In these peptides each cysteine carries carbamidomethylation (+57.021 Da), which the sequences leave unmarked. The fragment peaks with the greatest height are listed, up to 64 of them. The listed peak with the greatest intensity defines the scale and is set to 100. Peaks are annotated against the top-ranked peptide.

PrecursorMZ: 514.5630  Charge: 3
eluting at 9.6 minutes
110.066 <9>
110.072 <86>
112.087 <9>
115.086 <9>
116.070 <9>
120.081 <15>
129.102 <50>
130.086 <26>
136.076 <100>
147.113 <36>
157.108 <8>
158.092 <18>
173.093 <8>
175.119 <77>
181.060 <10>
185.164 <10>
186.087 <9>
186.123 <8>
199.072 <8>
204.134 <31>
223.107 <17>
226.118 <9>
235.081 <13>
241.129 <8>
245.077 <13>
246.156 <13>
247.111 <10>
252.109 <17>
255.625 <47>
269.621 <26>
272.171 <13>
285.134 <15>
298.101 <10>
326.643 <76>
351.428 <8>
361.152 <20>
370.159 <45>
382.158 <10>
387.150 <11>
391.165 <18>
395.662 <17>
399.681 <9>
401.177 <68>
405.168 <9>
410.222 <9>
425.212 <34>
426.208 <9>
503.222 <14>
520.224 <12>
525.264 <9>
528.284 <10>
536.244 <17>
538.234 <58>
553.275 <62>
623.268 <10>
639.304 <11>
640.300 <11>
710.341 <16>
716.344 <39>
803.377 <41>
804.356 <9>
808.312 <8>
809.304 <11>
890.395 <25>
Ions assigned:
175.12 → y1 +R
425.21 → y3 +SY
553.28 → y4 +Q
716.34 → y5 +Y
803.38 → y6 +S
890.40 → y7 +S
401.18 → b3 +RED
538.23 → b4 +H
269.62 → b4^2+
326.64 → b5^2+ +N
370.16 → b6^2+ +S
157.11 → y1-H2O
158.09 → y1-NH3
536.24 → y4-NH3
520.22 → b4-H2O
361.15 → b6-H2O^2+
809.30 → b7-NH3
405.17 → b7-NH3^2+
245.08 → internal ED
252.11 → internal HN
110.07 → imm H
112.09 → imm R-NH3
136.08 → imm Y
Suggested sequence: REDHNSSYQSYR
Match probability: 0.99
Alternatives: none
Elemental formula: C63H92N22O24; Calculated monoisotopic mass: 1540.6655 Da; Mass error: +1.1 ppm; Intensity explained: 60%; Cleavages seen: 8 of 11; Residues the ladder does not order: R1-D3, S10-Y11

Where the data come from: Enzyme: trypsin. These are HCD spectra.